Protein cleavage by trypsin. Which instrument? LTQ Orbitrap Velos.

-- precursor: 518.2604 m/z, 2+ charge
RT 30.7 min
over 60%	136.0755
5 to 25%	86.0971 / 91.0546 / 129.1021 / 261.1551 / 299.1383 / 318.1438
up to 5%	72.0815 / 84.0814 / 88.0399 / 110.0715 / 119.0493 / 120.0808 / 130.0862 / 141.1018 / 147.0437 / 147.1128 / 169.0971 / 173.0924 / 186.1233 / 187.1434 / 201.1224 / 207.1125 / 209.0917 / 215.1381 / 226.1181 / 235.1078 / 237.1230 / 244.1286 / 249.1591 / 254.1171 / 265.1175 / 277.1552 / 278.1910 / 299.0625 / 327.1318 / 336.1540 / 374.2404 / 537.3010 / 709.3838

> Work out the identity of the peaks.
| m/z | ion |
|---|---|
| 147.1128 | y1 |
| 261.1551 | y2 |
| 374.2404 | y3 |
| 537.3010 | y4 |
| 709.3838 | y6 |
| 327.1318 | b2 |
| 129.1021 | y1-H2O |
| 130.0862 | y1-NH3 |
| 244.1286 | y2-NH3 |
| 299.1383 | a2 |
| 173.0924 | AT internal |
| 207.1125 | YA-CO internal |
| 235.1078 | YA internal |
| 237.1230 | TY-CO internal |
| 249.1591 | YI-CO internal |
| 265.1175 | TY internal |
| 277.1552 | YI internal |
| 318.1438 | YAT-H2O internal |
| 336.1540 | YAT internal |
| 84.0814 | immonium K-NH3 |
| 86.0971 | immonium L/I |
| 136.0755 | immonium Y |

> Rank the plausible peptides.
YYATYINK
Est. probability: 99%